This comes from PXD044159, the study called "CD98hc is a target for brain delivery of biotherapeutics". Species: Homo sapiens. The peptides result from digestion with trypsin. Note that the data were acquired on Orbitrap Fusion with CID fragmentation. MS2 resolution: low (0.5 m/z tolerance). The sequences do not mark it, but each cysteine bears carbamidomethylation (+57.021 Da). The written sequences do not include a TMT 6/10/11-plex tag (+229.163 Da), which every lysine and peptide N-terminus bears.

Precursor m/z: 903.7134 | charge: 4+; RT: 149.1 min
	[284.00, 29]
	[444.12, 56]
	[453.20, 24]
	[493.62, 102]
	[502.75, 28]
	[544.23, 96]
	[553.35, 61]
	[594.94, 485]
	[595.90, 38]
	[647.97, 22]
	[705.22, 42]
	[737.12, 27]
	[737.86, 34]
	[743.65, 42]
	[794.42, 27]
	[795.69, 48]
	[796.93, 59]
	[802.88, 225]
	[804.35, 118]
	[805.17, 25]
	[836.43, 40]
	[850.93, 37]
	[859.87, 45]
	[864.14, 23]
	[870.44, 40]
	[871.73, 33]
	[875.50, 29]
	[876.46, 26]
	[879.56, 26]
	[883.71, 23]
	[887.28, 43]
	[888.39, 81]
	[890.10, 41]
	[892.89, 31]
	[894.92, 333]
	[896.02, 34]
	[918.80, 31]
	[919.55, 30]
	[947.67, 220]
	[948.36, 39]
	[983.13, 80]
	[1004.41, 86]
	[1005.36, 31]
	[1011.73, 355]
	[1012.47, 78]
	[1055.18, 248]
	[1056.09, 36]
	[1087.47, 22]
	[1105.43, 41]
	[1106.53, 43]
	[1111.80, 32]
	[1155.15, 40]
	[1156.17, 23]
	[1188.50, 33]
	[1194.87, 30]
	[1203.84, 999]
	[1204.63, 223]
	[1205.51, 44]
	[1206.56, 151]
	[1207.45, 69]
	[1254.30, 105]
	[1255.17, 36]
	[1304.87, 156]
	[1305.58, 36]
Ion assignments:
947.67: y(17) 2+
983.13: y(18) 2+
1011.73: y(19) 2+
1055.18: y(20) 2+
1111.80: y(21) 2+
1155.15: y(22) 2+
1203.84: y(23) 2+
802.88: y(23) 3+
1254.30: y(24) 2+
1304.87: y(25) 2+
705.22: b(4)
804.35: b(5)
1004.41: b(7)
1206.56: b(9)
888.39: b(16) 2+
1087.47: b(8)-H2O
1188.50: b(9)-H2O
805.17: b(5) isotope
1005.36: b(7) isotope
1207.45: b(9) isotope
Plausible peptides: {"CEEGVTVTTPSLSGAGSYLALPALTN(deam)THHELR": "70%", "none of these": "30%"}